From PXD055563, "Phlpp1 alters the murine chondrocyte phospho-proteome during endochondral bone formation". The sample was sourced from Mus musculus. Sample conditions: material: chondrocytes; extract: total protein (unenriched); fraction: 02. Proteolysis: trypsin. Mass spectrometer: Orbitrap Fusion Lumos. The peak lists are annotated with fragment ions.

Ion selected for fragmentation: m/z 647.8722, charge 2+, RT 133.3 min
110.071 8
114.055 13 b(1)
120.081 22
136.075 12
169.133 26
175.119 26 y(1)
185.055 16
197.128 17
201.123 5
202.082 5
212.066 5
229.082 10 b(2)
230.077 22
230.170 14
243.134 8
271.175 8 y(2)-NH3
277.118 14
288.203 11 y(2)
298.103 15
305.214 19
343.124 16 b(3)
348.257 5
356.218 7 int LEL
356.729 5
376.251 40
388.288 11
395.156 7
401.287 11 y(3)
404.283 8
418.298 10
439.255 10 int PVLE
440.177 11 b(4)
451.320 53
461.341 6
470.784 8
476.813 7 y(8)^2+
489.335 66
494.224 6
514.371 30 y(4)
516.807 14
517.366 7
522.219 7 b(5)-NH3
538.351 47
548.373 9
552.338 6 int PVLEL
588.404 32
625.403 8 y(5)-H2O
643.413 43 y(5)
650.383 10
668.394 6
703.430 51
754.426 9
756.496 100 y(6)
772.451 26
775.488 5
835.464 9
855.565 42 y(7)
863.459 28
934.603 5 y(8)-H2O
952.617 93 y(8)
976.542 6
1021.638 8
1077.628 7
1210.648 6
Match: [+42.0106]-ADNPVLELLLR
Confidence: 99%
Next best: none
Matched intensity: 39%